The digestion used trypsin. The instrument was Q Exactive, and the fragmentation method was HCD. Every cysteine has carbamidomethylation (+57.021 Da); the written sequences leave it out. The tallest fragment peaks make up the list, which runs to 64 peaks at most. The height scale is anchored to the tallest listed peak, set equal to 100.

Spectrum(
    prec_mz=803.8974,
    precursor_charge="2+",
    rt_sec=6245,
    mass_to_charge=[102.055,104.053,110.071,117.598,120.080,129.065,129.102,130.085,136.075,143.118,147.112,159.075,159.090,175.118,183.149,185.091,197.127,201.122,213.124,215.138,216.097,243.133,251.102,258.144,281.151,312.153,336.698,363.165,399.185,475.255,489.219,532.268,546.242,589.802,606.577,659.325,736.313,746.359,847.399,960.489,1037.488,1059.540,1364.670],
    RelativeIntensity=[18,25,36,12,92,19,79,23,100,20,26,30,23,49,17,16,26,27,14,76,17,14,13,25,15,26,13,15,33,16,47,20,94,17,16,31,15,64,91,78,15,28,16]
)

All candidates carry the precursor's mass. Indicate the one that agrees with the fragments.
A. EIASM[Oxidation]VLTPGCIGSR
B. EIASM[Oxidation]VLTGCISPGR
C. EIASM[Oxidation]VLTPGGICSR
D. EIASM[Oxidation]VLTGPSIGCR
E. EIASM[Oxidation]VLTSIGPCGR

Choose E, EIASM[Oxidation]VLTSIGPCGR. Matched ions (b and y): 6 for A, 6 for B, 6 for C, 6 for D and 9 for E.

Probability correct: 0.99
Assigned peaks:
| m/z | ion |
|---|---|
| 175.118 | y1 +R |
| 489.219 | y4 +PCG |
| 546.242 | y5 +G |
| 659.325 | y6 +I |
| 746.359 | y7 +S |
| 847.399 | y8 +T |
| 960.489 | y9 +L |
| 1364.670 | y13 |
| 243.133 | b2 +EI |
| 102.055 | a1 |
| 215.138 | a2 |
| 159.075 | int. AS |
| 201.122 | int. SI |
| 258.144 | int. SIG |
| 104.053 | Imm-M |